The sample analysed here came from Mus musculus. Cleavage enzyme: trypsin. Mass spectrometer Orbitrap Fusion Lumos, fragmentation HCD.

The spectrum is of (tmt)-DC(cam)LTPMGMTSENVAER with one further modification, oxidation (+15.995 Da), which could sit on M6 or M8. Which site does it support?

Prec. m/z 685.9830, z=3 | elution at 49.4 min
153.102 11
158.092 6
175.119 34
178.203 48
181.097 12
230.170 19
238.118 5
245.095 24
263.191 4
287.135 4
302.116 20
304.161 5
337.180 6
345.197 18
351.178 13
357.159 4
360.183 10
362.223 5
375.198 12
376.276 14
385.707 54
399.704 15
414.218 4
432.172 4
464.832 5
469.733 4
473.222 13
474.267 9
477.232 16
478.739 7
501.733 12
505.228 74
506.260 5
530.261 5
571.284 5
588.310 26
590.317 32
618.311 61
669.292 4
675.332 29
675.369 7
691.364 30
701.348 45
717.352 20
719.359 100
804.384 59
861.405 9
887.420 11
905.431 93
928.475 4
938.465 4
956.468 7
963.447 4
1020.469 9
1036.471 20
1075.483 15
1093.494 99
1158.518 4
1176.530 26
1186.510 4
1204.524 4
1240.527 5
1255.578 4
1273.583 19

What is seen for b7 at 1020.469, y9 at 1036.471 and y10 at 1093.494 fits M6 and does not fit M8. M6 bears the modification, and the peptide is (tmt)-DC(cam)LTPM(ox)GMTSENVAER.

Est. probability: 99%
Assigned peaks: [(158.092, "y1-NH3"), (175.119, "y1"), (230.170, "cleaved tag"), (245.095, "int PM(ox)"), (287.135, "y2-NH3"), (302.116, "int PM(ox)G"), (304.161, "y2"), (345.197, "b1"), (375.198, "y3"), (432.172, "int TSEN"), (474.267, "y4"), (477.232, "a2"), (505.228, "b2"), (571.284, "y5-NH3"), (588.310, "y5"), (590.317, "a3"), (618.311, "b3"), (669.292, "y12++"), (691.364, "a4"), (701.348, "b4-H2O"), (717.352, "y6"), (719.359, "b4"), (804.384, "y7"), (887.420, "y8-H2O"), (905.431, "y8"), (956.468, "b7-CH4SO"), (963.447, "b6"), (1020.469, "b7"), (1036.471, "y9"), (1075.483, "y10-H2O"), (1093.494, "y10"), (1176.530, "y11-CH4SO"), (1240.527, "y11"), (1273.583, "y12-CH4SO")]